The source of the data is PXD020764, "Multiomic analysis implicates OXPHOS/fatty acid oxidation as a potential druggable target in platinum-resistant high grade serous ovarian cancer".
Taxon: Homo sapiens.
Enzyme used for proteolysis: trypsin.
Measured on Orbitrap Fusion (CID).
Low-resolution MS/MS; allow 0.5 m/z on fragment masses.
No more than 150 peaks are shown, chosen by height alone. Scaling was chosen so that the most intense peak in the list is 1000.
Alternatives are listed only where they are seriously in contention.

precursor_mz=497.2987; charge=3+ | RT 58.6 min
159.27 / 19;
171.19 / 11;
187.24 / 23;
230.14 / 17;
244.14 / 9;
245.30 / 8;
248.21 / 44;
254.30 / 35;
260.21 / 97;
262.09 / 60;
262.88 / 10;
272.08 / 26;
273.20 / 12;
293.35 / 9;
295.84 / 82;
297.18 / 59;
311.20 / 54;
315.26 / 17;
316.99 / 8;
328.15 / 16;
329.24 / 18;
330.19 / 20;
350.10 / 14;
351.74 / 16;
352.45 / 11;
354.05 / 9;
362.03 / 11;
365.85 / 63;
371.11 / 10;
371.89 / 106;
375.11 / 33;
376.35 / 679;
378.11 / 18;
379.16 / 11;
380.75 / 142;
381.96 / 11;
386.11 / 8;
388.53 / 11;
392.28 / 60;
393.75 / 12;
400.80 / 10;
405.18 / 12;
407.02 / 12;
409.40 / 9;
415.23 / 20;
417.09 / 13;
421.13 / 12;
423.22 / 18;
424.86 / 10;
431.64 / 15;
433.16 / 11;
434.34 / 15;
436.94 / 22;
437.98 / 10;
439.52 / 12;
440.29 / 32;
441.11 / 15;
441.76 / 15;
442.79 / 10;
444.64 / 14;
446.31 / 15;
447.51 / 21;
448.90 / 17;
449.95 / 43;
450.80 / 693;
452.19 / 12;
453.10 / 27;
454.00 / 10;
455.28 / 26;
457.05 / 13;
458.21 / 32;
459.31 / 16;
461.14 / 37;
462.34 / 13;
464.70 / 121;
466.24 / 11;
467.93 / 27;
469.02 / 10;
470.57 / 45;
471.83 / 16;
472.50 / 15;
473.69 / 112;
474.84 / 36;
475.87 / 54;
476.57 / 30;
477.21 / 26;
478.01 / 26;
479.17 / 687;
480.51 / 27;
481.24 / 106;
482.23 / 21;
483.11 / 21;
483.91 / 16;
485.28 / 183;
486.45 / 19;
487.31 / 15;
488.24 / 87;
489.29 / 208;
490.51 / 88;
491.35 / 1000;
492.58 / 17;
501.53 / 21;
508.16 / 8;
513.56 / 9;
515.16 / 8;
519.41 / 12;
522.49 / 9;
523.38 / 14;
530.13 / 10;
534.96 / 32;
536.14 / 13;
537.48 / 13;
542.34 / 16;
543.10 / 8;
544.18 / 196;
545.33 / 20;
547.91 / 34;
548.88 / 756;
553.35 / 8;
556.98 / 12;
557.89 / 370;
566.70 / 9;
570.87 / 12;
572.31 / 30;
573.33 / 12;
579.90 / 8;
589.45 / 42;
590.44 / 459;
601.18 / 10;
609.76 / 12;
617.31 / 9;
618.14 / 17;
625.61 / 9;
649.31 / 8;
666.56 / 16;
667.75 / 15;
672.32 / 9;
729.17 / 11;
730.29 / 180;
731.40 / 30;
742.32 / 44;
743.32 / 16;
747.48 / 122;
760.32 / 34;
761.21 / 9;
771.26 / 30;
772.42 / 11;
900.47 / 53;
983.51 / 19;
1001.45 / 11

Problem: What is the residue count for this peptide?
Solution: 8 residues.

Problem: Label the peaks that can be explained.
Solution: y1 +K(tmt) (376.35) | y2 +L (489.29) | y3 +T (590.44) | y3^2+ (295.84) | y4^2+ +K(ac) (380.75) | y5^2+ +W (473.69) | b3 +(tmt)-DQA (544.18) | b4 +W (730.29) | b4^2+ (365.85) | b5 +K(ac) (900.47) | b5^2+ (450.80) | b7^2+ +TL (557.89) | y4-18^2+ (371.89) | y5-18^2+ (464.70) | b2-18 (455.28) | b7-18^2+ (548.88) | precursor-18^3+ (491.35) | b3 isotope (545.33) | b4 isotope (731.40)

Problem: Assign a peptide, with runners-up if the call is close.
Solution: (tmt)-DQAWK(ac)TLK(tmt)
Assignment confidence: secure
Alternative assignments: none in contention